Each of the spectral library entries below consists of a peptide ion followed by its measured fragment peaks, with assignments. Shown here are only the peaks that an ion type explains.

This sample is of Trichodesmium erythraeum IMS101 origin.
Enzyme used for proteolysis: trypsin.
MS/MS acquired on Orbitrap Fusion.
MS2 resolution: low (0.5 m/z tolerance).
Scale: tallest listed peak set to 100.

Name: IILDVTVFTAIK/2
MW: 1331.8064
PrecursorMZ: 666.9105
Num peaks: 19
147.1 8 y1
199.2 100 a2
227.2 46 b2
331.2 12 y3
415.2 7 y4-17
432.2 17 y4
433.2 5 y4 iso1
455.3 5 b4
579.3 32 y5
580.3 7 y5 iso1
779.4 26 y7
780.4 12 y7 iso1
878.5 15 y8
879.5 6 y8 iso1
993.5 24 y9
994.5 13 y9 iso1
1002.6 5 b9
1106.6 47 y10
1107.6 25 y10 iso1
Probability correct: 0.98

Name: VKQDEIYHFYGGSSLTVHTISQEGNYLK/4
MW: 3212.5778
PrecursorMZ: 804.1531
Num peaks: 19
136.1 62 immonium Y
147.1 28 y1
228.1 39 b2
520.2 27 y4-17
576.3 30 y5-18
594.3 58 y5
595.2 29 y5 iso1
876.5 89 b7
877.4 30 b7 iso1
889.3 27 y16^2+
938.4 76 y8
939.5 36 y8 iso1
946.4 49 y18^2+
996.5 36 y26^3+ or b8-17
1027.9 32 y19^2+
1051.5 32 y9
1101.5 29 y20^2+
1152.5 100 y10
1153.5 92 y10 iso1
Probability correct: 0.99

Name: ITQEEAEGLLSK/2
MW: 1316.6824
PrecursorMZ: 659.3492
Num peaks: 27
129.1 32 y1-18
147.1 57 y1
187.1 63 a2
197.1 24 b2-18
215.2 36 b2
234.1 67 y2
325.2 22 b3-18
343.2 31 b3
347.2 68 y3
359.2 19 y7^2+
472.3 17 b4
517.3 96 y5
518.3 21 y5 iso1
646.3 51 y6
647.3 21 y6 iso1
717.4 89 y7
718.3 29 y7 iso1
828.4 22 y8-18
846.4 85 y8
847.4 41 y8 iso1
957.4 23 y9-18
975.4 100 y9
976.4 56 y9 iso1
1103.5 36 y10
1104.5 17 y10 iso1
1204.5 27 y11
1205.6 16 y11 iso1
Probability correct: 0.99